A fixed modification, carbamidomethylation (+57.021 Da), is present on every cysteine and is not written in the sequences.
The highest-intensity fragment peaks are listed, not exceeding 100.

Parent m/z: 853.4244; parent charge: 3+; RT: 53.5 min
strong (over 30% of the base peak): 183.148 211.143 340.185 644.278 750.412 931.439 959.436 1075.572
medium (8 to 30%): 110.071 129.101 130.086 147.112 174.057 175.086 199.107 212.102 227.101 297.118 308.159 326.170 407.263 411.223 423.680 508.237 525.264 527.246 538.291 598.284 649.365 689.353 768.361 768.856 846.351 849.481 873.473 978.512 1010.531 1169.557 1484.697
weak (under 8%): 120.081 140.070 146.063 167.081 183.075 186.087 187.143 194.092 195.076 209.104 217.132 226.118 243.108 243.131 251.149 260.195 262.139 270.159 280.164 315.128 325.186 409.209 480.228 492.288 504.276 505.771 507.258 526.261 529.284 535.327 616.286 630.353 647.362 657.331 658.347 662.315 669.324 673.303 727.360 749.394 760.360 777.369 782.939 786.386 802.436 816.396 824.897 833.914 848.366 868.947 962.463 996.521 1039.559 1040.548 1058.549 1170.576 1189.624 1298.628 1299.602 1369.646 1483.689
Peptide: [+42.0106]-M[+15.9949]EGQRWLPLEANPEVTNQFLK (0.75); else [+42.0106]-MEGQRW[+15.9949]LPLEANPEVTNQFLK (0.20)
Too few site-determining ions to place the modification firmly.
Source protein: Ubiquitin carboxyl-terminal hydrolase isozyme L3 (UCHL3, P15374)
Residues: 1-21
Species: Homo sapiens
Observed mass: 2557.251 Da
Marked peaks (best match): 120.08 (imm F), 129.10 (y1-H2O), 130.09 (y1-NH3), 147.11 (y1), 260.20 (y2), 297.12 (internal EGQ-H2O), 308.16 (internal PEV-H2O), 315.13 (internal EGQ), 325.19 (y5²⁺), 326.17 (internal PEV), 340.19 (internal PLE), 407.26 (y3), 411.22 (internal PLEA), 423.68 (b6²⁺), 480.23 (b7²⁺), 525.26 (internal PLEAN), 529.28 (y9-H2O²⁺), 535.33 (y4), 538.29 (y9²⁺), 649.37 (y5), 750.41 (y6), 846.35 (b6), 849.48 (y7), 931.44 (a7), 959.44 (b7), 978.51 (y8), 1058.55 (y9-NH3), 1075.57 (y9), 1169.56 (b9), 1189.62 (y10), 1298.63 (b10), 1369.65 (b11), 1483.69 (b12), 1484.70 (b12 iso1)

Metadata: The sample material stems from Homo sapiens. Protease used: trypsin. Fragmentation by HCD.